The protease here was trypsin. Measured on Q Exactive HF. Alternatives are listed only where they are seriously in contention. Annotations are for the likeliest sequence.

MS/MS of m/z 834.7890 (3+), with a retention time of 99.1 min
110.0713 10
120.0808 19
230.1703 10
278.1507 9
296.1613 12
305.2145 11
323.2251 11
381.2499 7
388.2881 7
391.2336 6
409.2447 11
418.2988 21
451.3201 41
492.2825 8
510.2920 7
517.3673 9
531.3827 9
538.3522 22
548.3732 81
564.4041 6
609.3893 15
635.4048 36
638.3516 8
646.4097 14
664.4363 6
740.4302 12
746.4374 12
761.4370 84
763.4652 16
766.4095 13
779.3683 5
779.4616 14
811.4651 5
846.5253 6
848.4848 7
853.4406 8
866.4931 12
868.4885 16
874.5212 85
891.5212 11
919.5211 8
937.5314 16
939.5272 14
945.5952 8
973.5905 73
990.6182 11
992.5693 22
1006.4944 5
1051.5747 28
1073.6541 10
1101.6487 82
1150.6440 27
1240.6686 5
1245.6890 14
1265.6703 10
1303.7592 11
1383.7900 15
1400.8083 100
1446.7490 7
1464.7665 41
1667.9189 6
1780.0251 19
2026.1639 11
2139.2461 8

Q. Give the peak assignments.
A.
451.32	y1 +K[+304.2071]
538.35	y2 +S
609.39	y3 +A
740.43	y4 +M
811.47	y5 +A
868.49	y6 +G
939.53	y7 +A
418.30	b1 +[+304.2071]-I
517.37	b2 +V
664.44	b3 +F
779.46	b4 +D
866.49	b5 +S
937.53	b6 +A
1051.57	b7 +N
1150.64	b8 +V
1265.67	b9 +D
1464.77	b11 +QA
853.44	y15-H2O(2+)
848.48	b5-H2O
919.52	b6-H2O
1446.75	b11-H2O
120.08	F immonium
305.21	tag ion

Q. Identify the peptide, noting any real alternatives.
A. [+304.2071]-IVFDSANVDQAVAGAMASK[+304.2071]
Certainty: very strong

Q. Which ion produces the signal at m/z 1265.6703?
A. At m/z 1265.6703 the ion is b9, which denotes the first 9 residues (IVFDSANVD), charge 1+.